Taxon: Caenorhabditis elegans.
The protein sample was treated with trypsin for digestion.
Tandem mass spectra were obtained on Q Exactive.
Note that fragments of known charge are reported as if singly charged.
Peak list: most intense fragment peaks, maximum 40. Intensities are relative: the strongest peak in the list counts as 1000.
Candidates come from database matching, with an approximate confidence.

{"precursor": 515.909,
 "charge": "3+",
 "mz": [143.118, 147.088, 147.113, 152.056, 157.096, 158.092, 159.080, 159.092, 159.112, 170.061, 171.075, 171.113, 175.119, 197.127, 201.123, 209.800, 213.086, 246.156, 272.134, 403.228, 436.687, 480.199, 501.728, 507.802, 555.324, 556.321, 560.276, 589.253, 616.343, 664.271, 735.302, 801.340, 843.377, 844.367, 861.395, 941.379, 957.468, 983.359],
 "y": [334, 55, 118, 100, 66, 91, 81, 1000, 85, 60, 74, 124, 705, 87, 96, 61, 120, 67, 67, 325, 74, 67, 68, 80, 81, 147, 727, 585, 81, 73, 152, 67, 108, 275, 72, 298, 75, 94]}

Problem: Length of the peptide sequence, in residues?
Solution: Number of residues: 12.

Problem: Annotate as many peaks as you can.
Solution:
y1-17 158.092
imm W 159.092
y1 175.119
internal PD 213.086
b2 272.134
y3 403.228
b4 589.253
y5 616.343
b6 801.340
y7-17 843.377
y8 957.468

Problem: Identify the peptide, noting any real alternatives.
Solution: DRMWPDENVVER - confident, 99%

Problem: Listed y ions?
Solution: y1, y3, y5 and y8.

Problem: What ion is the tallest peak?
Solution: m/z 159.092 is labelled imm W, which refers to the immonium ion of tryptophan.